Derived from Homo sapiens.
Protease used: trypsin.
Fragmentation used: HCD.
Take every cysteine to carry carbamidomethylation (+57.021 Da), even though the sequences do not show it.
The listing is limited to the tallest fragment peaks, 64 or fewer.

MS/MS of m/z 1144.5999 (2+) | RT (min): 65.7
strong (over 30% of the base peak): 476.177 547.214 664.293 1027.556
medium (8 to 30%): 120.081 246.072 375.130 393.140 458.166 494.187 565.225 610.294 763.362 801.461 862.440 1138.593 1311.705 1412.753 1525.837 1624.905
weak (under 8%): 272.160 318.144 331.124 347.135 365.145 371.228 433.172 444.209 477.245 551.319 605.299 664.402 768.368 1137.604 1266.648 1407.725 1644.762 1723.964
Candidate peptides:
1. (carb)-DSFTAVVITGVQPEHIQYLK: 0.99
Mods: carbamylation on the N-terminus | Calculated mass: 2287.1848 Da | Share of listed intensity explained: 83% | Source protein: Structural maintenance of chromosomes flexible hinge domain-containing protein 1 (SMCHD1, A6NHR9) | Neutral mass: 2287.185 Da | Order not shown by the fragments: D1-S2, G10-Q12, P13-E14, Q17-K20
Annotated peaks: 547.21 = b5-H2O | 476.18 = b4-H2O | 1027.56 = y8 | 664.29 = b6 | 565.23 = b5 | 494.19 = b4 | 1412.75 = y12 | 1525.84 = y13 | 1624.91 = y14 | 393.14 = b3 | 1311.71 = y11 | 375.13 = b3-H2O | 801.46 = y6 | 1138.59 = y9-NH3 | 120.08 = imm F | 246.07 = b2 | 763.36 = b7 | 768.37 = internal-PEHIQY | 664.40 = y5 | 551.32 = y4 | 371.23 = internal-TAVV | 1723.96 = y15 | 365.15 = a3 | 1137.60 = y9-H2O | 477.25 = internal-PEHI | 272.16 = internal-TAV